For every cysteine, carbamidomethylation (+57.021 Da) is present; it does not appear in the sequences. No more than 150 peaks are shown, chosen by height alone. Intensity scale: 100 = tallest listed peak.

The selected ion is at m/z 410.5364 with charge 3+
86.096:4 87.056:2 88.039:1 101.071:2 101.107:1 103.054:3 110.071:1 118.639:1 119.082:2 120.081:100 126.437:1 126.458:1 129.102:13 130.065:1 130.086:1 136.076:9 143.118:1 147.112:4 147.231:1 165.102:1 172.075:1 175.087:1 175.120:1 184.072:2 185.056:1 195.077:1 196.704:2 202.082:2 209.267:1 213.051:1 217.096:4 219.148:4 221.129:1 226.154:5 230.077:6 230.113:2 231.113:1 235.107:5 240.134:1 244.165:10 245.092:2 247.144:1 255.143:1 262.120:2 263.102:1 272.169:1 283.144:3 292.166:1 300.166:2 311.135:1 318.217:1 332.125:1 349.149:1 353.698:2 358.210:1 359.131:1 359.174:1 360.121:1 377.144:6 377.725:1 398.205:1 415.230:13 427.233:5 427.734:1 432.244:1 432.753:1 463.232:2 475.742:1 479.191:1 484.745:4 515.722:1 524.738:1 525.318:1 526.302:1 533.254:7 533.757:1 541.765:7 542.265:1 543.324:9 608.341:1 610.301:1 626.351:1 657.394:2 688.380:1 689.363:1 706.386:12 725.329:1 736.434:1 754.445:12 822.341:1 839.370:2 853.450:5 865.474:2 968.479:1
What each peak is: y1+ = 147.11; y2+ = 244.17; y3+ = 358.21; y4+ = 415.23; y5+ = 543.32; y5++ = 272.17; y6+ = 706.39; y6++ = 353.70; y7+ = 853.45; y7++ = 427.23; y8+ = 968.48; y8++ = 484.75; y9++ = 541.77; b2+ = 262.12; b3+ = 377.14; y1-H2O+ = 129.10; y1-NH3+ = 130.09; y2-H2O+ = 226.15; y4-NH3+ = 398.21; y5-NH3+ = 526.30; y6-NH3+ = 689.36; y8-H2O++ = 475.74; y9-NH3++ = 533.25; b2-NH3+ = 245.09; b3-H2O+ = 359.13; b3-NH3+ = 360.12; a3+ = 349.15; int ND-CO = 202.08; int ND = 230.08; int DF-CO = 235.11; int DF = 263.10; int YK = 292.17; int KGN = 300.17; int YKGN = 463.23; imm N = 87.06; imm D = 88.04; imm K = 101.11; imm F = 120.08; imm Y = 136.08; y7++ iso1 = 427.73; y9-NH3++ iso1 = 533.76; y9++ iso1 = 542.27
Interpretation: FNDFYKGNPK - 99%
Molecular formula: C58H80N14O16
Calculated monoisotopic mass: 1228.5877 Da
Bonds covered: 9 of 9
Order taken from the database: none

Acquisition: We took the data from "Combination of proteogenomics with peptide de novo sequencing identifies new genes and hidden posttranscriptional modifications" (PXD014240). Organism: Sordaria macrospora. Recorded for this sample: strain: R19027 (wild type); genotype: wild type; genome: PRJNA391581; material: mycelium; time: 7 days; medium: BMM liquid medium; method: trypsin digestion, pH 8. The proteins underwent trypsin digestion.